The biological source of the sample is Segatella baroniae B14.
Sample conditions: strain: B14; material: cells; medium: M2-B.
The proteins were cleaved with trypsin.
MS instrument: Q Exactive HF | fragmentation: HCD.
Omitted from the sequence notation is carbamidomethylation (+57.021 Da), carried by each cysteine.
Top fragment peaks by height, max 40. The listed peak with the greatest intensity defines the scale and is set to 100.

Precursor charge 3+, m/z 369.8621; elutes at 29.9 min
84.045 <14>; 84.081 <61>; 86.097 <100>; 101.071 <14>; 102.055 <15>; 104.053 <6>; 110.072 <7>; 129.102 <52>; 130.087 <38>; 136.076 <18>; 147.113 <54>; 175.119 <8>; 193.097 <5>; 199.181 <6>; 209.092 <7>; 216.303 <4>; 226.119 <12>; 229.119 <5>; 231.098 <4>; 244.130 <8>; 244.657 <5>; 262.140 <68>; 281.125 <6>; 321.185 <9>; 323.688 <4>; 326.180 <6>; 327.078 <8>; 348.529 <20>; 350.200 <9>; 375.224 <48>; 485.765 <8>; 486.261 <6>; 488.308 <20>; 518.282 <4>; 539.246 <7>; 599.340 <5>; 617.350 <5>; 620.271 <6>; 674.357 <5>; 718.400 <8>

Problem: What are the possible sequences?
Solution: M(+15.99)NKTELIS(+27.99)K
Probability correct: 0.90

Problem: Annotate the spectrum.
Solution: imm(E-18) at 84.045, imm(K-17) at 84.081, imm(L/I) at 86.097, imm(E) at 102.055, imm(M) at 104.053, y1-18 at 129.102, y1-17 at 130.087, y1 at 147.113, int IS(+27.99) at 229.119, int TE at 231.098, y2-18 at 244.130, y4(2+) at 244.657, y2 at 262.140, b3-64 at 326.180, precursor-64(3+) at 348.529, y3 at 375.224, y4 at 488.308, y5-18 at 599.340, y5 at 617.350, b5 at 620.271, y6 at 718.400